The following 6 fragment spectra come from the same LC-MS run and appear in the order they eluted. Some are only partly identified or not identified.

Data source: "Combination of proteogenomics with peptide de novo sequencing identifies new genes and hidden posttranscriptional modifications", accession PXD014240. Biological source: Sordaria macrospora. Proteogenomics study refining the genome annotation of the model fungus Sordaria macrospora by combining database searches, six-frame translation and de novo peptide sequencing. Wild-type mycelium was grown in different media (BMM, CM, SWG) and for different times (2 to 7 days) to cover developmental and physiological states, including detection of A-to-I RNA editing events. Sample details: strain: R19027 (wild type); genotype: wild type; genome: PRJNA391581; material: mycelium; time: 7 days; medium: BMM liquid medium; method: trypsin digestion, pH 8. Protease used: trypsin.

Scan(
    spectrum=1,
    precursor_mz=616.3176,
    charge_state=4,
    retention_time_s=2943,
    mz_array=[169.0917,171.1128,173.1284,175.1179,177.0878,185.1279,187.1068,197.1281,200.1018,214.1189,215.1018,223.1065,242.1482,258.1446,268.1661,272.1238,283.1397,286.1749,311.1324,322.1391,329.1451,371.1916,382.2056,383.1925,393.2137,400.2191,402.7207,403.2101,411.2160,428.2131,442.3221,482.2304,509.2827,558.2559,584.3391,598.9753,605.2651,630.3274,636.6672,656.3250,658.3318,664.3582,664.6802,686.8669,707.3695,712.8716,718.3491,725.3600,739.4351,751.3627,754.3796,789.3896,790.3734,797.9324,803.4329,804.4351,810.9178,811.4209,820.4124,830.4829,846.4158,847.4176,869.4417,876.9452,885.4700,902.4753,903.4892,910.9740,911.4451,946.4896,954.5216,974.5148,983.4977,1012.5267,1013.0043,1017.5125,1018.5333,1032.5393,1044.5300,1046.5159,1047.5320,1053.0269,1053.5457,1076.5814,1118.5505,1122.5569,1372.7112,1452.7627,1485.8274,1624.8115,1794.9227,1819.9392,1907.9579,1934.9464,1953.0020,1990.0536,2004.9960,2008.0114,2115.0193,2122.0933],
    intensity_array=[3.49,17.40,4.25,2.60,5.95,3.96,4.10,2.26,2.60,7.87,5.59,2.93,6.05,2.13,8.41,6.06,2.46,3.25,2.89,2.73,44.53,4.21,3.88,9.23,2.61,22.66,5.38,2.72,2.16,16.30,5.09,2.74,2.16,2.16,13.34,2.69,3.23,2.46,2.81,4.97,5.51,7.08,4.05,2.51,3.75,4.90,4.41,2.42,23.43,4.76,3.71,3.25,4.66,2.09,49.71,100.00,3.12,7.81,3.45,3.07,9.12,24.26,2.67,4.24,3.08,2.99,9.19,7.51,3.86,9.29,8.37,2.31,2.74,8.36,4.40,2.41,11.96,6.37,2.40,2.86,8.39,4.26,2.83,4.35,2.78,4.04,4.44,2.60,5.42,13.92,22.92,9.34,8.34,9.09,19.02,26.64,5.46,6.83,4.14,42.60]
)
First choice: VAAELGDRPNVHILHGDLTNYAS - strong, 85%
Assigned peaks: b(15)-NH3++ = 803.4329; b(17)+ = 1794.9227; b(2)+ = 171.1128; b(18)++ = 954.5216; b(3)+ = 242.1482; y(2)+ = 177.0878; b(14)+ = 1485.8274; b(7)+ = 656.3250; b(13)+ = 1372.7112; b(4)+ = 371.1916; y(19)++ = 1046.5159; b(20)-NH3++ = 1053.5457; b(18)+++ = 636.6672; y(3)-H2O+ = 322.1391; b(17)+++ = 598.9753; b(13)++ = 686.8669; b(12)++ = 630.3274

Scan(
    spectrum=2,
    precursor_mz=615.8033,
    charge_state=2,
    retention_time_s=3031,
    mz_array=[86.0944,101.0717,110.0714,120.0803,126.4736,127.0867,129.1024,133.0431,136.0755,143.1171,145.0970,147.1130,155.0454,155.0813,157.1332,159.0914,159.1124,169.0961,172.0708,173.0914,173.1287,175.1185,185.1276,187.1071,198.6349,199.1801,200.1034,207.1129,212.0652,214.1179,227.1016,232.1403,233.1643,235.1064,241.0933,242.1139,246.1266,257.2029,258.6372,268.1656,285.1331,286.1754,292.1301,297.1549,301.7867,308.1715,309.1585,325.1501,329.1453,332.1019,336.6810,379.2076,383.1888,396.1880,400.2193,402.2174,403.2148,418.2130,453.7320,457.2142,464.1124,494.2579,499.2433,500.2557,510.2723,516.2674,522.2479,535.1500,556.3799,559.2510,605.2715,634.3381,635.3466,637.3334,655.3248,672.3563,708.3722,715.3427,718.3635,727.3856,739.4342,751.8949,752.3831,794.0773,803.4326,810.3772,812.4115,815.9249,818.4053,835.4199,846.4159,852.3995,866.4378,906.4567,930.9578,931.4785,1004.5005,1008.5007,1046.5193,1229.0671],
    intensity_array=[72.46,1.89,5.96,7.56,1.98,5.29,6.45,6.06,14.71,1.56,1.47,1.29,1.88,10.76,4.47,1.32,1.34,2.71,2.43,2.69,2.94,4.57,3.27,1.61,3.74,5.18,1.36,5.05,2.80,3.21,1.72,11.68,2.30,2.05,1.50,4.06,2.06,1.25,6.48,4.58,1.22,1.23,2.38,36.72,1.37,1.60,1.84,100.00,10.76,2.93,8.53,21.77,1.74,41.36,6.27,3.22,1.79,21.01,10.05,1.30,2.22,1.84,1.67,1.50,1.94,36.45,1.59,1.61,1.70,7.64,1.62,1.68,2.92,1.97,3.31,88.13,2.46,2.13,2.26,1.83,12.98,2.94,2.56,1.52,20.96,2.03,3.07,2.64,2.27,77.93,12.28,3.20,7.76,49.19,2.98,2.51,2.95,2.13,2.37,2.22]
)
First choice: GN[Ammonia-loss]GLAYGVHFGR - moderate, 65%
Assigned peaks: b(4)+ = 325.1501; y(6)+ = 672.3563; y(7)+ = 835.4199; immonium L/I = 86.0944; y(8)+ = 906.4567; b(5)+ = 396.1880; a(4)+ = 297.1549; y(4)+ = 516.2674; y(3)+ = 379.2076; y(7)++ = 418.2130; immonium Y = 136.0755; y(2)+ = 232.1403; y(8)++ = 453.7320; y(6)++ = 336.6810; b(6)+ = 559.2510; immonium F = 120.0803; immonium H = 110.0714; internal-AY-CO = 207.1129; y(1)+ = 175.1185; internal-LA-CO = 157.1332; y(6)-NH3+ = 655.3248; internal-LA = 185.1276; b(9)+ = 852.3995; b(3)+ = 212.0652; internal-AYG = 292.1301; b(8)+ = 715.3427; internal-AY = 235.1064; y(9)++ = 510.2723; b(2)+ = 155.0454; y(4)-NH3+ = 499.2433; internal-HF = 285.1331

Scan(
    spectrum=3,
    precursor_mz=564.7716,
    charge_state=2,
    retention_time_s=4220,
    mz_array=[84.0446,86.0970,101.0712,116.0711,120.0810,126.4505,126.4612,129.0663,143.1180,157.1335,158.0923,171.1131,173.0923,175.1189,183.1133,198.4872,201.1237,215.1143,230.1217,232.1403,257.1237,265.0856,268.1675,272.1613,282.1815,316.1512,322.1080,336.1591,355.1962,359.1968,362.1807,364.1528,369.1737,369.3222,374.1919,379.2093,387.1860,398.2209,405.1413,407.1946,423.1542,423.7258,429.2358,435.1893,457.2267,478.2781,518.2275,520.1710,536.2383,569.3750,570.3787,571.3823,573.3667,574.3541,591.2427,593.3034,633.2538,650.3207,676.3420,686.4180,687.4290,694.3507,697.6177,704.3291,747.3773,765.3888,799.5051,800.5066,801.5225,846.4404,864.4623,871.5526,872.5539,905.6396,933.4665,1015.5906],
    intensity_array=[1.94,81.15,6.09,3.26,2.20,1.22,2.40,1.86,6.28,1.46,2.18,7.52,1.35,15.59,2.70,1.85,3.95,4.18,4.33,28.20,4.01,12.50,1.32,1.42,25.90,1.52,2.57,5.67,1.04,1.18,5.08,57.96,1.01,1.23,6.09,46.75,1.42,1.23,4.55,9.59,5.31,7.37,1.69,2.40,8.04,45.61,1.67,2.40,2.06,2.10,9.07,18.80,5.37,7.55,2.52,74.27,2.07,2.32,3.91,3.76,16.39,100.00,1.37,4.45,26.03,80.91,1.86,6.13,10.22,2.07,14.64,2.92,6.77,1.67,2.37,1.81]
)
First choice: IC[Trioxidation]VATDVFGR - strong, 90%
Assigned peaks: y(6)+ = 694.3507; immonium L/I = 86.0970; y(7)+ = 765.3888; y(5)+ = 593.3034; b(3)+ = 364.1528; y(3)+ = 379.2093; y(4)+ = 478.2781; y(2)+ = 232.1403; y(7)-H2O+ = 747.3773; y(1)+ = 175.1189; y(8)+ = 864.4623; b(2)+ = 265.0856; a(4)+ = 407.1946; internal-VA = 171.1131; y(8)-H2O++ = 423.7258; internal-VA-CO = 143.1180; y(7)-H2O++ = 374.1919; a(3)+ = 336.1591; internal-C[Trioxidation]VAT = 423.1542; y(3)-NH3+ = 362.1807; y(2)-NH3+ = 215.1143; y(6)-H2O+ = 676.3420; internal-C[Trioxidation]VA = 322.1080; b(4)+ = 435.1893; immonium F = 120.0810; y(1)-NH3+ = 158.0923; y(8)-H2O+ = 846.4404; b(6)-H2O+ = 633.2538; b(5)+ = 536.2383; b(5)-H2O+ = 518.2275; internal-TDV = 316.1512; internal-VAT = 272.1613; internal-VATD = 387.1860; internal-AT = 173.0923

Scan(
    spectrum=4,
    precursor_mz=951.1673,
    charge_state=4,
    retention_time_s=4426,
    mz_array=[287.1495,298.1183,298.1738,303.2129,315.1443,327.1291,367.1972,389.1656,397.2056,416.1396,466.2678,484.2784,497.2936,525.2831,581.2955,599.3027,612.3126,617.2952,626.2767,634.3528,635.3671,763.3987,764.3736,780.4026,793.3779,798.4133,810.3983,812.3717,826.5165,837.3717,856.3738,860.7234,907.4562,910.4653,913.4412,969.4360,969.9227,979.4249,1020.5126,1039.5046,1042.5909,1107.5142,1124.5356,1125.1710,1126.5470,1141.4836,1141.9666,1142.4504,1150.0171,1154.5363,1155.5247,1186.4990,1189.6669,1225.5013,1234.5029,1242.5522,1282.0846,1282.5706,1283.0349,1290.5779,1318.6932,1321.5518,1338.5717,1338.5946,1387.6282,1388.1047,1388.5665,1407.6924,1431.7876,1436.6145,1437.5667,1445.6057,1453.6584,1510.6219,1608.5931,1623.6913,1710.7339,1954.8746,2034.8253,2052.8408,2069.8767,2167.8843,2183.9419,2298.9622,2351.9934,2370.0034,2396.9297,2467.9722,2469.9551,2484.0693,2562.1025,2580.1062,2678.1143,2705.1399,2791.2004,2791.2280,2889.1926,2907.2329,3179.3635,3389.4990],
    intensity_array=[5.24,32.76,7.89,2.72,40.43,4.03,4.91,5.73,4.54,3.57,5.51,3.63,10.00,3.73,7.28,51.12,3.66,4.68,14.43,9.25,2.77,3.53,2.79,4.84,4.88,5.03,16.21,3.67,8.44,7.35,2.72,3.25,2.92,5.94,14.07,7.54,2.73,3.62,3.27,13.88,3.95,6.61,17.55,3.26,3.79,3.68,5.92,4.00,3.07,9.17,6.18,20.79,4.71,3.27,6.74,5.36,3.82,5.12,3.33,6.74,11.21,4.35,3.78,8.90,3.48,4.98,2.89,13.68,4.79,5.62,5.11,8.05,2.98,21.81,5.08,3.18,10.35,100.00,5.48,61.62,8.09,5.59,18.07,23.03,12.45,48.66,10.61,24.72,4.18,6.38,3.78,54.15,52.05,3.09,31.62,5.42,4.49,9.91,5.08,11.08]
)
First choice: WQPLSSVDPNPIADNDPFSLGDS[Phospho]DDEFEHGHKR - moderate, 65%
Assigned peaks: y(17)-H3PO4+ = 1954.8746; y(17)+ = 2052.8408; y(23)+ = 2678.1143; internal-PLSSVD = 599.3027; y(21)-H3PO4+ = 2370.0034; b(2)+ = 315.1443; b(2)-NH3+ = 298.1183; y(21)+ = 2467.9722; y(20)-H3PO4+ = 2298.9622; y(13)-H3PO4+ = 1510.6219; y(19)-H3PO4+ = 2183.9419; b(10)+ = 1124.5356; y(10)-H2O++ = 626.2767; b(8)+ = 913.4412; y(8)+ = 1039.5046; y(31)-H3PO4+ = 3389.4990; y(20)+ = 2396.9297; y(15)-H3PO4+ = 1710.7339; y(4)+ = 497.2936; y(5)+ = 634.3528; y(9)+ = 1154.5363; y(18)-H3PO4+ = 2069.8767; internal-PLS = 298.1738; y(21)++ = 1234.5029; y(23)-H3PO4++ = 1290.5779; b(10)-NH3+ = 1107.5142; y(7)+ = 910.4653; internal-SSVD = 389.1656; y(18)+ = 2167.8843; y(17)-H2O+ = 2034.8253; y(25)-H3PO4+ = 2791.2280; a(2)+ = 287.1495; y(13)+ = 1608.5931; y(29)-H3PO4+ = 3179.3635; b(7)+ = 798.4133; b(7)-H2O+ = 780.4026; internal-PFSLGD = 617.2952; internal-PIAD = 397.2056; y(25)+ = 2889.1926; internal-DPN = 327.1291; y(11)-H3PO4+ = 1338.5717; b(4)+ = 525.2831; b(5)+ = 612.3126; internal-PLSSV = 484.2784; internal-ADND = 416.1396; y(6)+ = 763.3987; y(2)+ = 303.2129

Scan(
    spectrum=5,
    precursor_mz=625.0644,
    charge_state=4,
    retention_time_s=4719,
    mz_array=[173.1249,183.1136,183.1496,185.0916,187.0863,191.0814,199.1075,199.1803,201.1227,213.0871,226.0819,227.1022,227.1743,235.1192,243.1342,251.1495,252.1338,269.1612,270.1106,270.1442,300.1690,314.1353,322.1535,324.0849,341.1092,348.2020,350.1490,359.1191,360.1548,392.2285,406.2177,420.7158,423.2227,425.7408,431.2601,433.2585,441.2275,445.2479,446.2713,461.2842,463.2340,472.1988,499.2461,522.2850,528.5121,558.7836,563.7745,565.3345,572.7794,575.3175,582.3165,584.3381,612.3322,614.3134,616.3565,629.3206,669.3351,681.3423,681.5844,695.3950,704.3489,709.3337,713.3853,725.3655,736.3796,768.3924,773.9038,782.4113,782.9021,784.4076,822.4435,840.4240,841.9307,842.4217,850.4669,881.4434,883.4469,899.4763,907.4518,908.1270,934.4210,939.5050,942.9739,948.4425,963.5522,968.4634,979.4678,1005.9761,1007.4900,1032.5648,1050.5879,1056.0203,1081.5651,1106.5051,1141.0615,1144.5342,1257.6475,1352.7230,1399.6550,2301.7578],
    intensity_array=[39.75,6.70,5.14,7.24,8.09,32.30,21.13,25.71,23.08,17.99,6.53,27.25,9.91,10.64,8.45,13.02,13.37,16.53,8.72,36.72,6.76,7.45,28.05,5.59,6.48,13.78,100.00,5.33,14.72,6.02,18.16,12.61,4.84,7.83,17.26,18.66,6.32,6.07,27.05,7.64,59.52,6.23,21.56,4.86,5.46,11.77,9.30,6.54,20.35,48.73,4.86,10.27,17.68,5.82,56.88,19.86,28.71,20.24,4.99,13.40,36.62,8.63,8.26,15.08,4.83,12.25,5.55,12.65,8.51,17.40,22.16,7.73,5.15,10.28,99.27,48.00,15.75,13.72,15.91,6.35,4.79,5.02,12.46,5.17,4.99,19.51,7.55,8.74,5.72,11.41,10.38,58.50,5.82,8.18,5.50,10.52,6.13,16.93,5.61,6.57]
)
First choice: YWLIENDPDGPFSLPHPIHLH - strong, 90%
Assigned peaks: b(2)+ = 350.1490; y(7)+ = 850.4669; b(3)+ = 463.2340; y(5)+ = 616.3565; a(2)+ = 322.1535; y(3)+ = 406.2177; y(2)+ = 269.1612; internal-LPH = 348.2020; internal-PHPIHL = 695.3950; y(2)-H2O+ = 251.1495; y(14)++ = 782.4113; y(9)-H2O+ = 1032.5648; y(9)+ = 1050.5879; internal-PDG = 270.1106; y(7)++ = 425.7408; internal-PIHL = 461.2842; internal-END-H2O = 341.1092; internal-PFSL = 445.2479; internal-END = 359.1191; y(8)+ = 963.5522; internal-PHPIH = 582.3165; b(7)+ = 934.4210

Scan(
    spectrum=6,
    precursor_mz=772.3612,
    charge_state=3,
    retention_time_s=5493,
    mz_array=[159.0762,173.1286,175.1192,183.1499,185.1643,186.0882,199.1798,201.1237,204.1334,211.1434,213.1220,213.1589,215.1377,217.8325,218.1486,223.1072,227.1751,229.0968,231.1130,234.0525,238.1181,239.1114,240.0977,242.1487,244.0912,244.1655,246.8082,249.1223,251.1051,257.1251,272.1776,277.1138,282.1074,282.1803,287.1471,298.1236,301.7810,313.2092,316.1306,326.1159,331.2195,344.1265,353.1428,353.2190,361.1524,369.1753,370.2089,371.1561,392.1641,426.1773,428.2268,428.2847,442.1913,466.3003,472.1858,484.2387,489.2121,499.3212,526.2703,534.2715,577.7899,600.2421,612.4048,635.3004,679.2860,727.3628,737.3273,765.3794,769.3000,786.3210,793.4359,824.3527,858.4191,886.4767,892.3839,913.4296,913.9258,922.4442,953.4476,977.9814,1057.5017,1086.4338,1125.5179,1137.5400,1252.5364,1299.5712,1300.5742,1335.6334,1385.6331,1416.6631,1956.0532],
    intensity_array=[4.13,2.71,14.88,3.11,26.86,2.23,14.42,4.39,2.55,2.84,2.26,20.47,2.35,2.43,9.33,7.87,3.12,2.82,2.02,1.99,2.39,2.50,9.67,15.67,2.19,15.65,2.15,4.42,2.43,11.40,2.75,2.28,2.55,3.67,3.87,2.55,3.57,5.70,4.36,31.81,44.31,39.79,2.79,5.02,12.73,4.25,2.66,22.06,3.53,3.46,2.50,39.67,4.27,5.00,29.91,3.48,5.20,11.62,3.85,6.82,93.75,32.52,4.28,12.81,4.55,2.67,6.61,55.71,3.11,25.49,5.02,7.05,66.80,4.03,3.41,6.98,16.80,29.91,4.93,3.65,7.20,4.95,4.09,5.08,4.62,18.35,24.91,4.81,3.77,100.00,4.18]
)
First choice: C[Carbamidomethyl]SLQQ[Ammonia-loss]WIFDSPC[Carbamidomethyl]GPLPDRR - very weak, 35%; C[Carbamidomethyl]SLQ[Ammonia-loss]QWIFDSPC[Carbamidomethyl]GPLPDRR - very weak, 15%
Positional isomers that this scan does not fully resolve.
Assigned peaks under the best match: y(12)+ = 1416.6631; y(10)++ = 577.7899; y(14)++ = 858.4191; y(13)++ = 765.3794; y(2)+ = 331.2195; b(5)+ = 600.2421; b(4)-NH3+ = 472.1858; b(6)+ = 786.3210; y(15)++ = 913.9258; internal-LQ = 242.1487; y(1)+ = 175.1192; y(11)++ = 635.3004; b(3)+ = 361.1524; internal-QQ[Ammonia-loss] = 240.0977; y(9)++ = 534.2715; y(2)-H2O+ = 313.2092; b(4)+ = 489.2121; y(10)-NH3+ = 1137.5400; y(7)-NH3+ = 793.4359; y(8)-NH3+ = 953.4476; internal-SL = 201.1237; y(4)-NH3+ = 526.2703; internal-QQ[Ammonia-loss]W = 426.1773; b(6)-NH3+ = 769.3000; internal-PL-CO = 183.1499; internal-PL = 211.1434; internal-SL-CO = 173.1286